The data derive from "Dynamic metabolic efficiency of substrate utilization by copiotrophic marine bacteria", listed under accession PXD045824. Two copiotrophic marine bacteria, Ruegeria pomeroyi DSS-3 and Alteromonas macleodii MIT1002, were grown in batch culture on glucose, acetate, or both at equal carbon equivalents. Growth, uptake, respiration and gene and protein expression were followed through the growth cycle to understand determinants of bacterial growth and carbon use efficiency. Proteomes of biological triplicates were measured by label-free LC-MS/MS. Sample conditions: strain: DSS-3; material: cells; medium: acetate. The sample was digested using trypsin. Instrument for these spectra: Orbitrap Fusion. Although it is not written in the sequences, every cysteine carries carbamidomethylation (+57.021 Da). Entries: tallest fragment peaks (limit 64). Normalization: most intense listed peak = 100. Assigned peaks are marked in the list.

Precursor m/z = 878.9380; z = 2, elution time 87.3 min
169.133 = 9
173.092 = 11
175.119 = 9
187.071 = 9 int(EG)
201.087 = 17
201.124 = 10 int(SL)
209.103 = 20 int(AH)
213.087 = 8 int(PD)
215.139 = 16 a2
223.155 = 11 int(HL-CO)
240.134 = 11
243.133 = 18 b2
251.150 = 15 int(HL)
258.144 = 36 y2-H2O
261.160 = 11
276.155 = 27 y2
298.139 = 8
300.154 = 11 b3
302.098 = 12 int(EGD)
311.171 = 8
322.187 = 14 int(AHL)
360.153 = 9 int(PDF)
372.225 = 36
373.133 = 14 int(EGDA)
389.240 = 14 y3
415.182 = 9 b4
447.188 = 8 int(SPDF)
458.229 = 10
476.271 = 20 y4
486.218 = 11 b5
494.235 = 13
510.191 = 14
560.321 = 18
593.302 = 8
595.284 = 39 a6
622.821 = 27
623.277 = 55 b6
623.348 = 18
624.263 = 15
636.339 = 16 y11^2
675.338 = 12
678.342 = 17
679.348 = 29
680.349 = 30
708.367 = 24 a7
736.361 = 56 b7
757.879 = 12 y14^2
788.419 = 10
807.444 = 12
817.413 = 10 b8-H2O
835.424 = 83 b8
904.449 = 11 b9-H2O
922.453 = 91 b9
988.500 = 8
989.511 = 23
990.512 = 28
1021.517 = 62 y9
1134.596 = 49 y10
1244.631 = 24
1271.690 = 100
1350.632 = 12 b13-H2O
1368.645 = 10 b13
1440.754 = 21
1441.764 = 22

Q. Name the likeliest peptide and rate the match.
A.
1) IEGDAHLVSPDFSLEK (99%)

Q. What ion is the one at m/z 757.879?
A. m/z 757.879 is assigned as y14^2, that is, the last 14 residues (GDAHLVSPDFSLEK), charge 2+.

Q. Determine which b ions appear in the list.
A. b2, b3, b4, b5, b6, b7, b8, b9 and b13.

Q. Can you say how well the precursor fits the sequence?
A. The error is -3.7 ppm, given a calculated m/z of 878.9412.

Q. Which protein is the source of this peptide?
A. Ribonuclease E (rne, Q5LS75, Ruegeria pomeroyi), residues 665 to 680.